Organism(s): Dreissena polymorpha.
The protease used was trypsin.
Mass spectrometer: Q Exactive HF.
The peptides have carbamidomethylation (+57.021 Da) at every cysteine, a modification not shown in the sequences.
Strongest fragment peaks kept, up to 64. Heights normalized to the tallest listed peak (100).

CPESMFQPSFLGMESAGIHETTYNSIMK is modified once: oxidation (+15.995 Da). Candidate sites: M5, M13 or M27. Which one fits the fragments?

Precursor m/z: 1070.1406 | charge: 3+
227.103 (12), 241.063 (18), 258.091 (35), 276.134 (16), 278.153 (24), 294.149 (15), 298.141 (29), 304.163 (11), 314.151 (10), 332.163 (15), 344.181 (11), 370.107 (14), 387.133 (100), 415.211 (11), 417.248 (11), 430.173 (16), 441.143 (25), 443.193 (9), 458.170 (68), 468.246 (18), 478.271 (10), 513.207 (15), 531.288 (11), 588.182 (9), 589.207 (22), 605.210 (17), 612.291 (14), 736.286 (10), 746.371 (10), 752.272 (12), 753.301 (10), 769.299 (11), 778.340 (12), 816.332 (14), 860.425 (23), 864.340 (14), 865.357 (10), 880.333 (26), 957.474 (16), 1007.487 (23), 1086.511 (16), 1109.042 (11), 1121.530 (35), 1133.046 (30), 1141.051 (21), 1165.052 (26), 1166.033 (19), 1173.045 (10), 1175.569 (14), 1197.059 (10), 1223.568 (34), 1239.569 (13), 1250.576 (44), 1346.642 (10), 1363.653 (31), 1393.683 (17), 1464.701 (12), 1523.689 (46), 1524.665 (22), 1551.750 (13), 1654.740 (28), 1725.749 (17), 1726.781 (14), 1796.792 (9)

b5 at 605.210, b7 at 880.333 and y21++ at 1165.052: consistent with M13, not with M5. Localization to M13 is in line with y2 at 278.153, y10 at 1223.568 and y12 at 1393.683; localization to M27 is not. The residue carrying it is M13: CPESMFQPSFLGM(ox)ESAGIHETTYNSIMK.

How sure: 95%
Fragment annotation: 258.091 is b2; 278.153 is y2; 314.151 is int(PSF-H2O); 332.163 is int(PSF); 387.133 is b3; 478.271 is y4; 605.210 is b5; 612.291 is y10++; 752.272 is b6; 880.333 is b7; 957.474 is y8; 1086.511 is y9; 1133.046 is y21-CH4SO++; 1165.052 is y21++; 1223.568 is y10; 1393.683 is y12; 1464.701 is y13; 1524.665 is y27++; 1551.750 is y14